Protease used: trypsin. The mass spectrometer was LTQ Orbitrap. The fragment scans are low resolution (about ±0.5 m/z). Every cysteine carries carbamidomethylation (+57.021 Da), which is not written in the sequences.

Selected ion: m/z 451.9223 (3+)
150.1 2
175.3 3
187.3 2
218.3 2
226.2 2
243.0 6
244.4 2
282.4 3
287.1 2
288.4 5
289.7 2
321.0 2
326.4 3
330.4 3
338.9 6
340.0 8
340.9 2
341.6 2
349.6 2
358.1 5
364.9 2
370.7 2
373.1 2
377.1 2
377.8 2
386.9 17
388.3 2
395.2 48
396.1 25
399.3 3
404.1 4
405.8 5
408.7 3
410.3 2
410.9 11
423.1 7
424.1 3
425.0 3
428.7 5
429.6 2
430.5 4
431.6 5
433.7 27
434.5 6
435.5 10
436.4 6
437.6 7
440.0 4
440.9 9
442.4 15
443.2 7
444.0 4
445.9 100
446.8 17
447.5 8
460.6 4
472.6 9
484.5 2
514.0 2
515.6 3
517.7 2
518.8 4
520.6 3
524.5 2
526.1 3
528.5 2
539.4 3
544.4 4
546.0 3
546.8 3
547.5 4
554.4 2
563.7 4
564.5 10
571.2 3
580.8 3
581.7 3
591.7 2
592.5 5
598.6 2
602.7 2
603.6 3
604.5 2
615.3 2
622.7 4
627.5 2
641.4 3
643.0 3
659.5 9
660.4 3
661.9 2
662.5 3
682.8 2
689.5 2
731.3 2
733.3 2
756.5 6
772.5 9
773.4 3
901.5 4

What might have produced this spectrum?
ESLHPLLEFLR (0.90)

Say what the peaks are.
* 175.3 = y1
* 288.4 = y2
* 435.5 = y3
* 386.9 = b7-H2O^2 or y6-H2O^2
* 395.2 = y6^2 or b7^2
* 564.5 = y4 or b5
* 659.5 = b6-H2O or y5-H2O
* 445.9 = precursor-H2O^3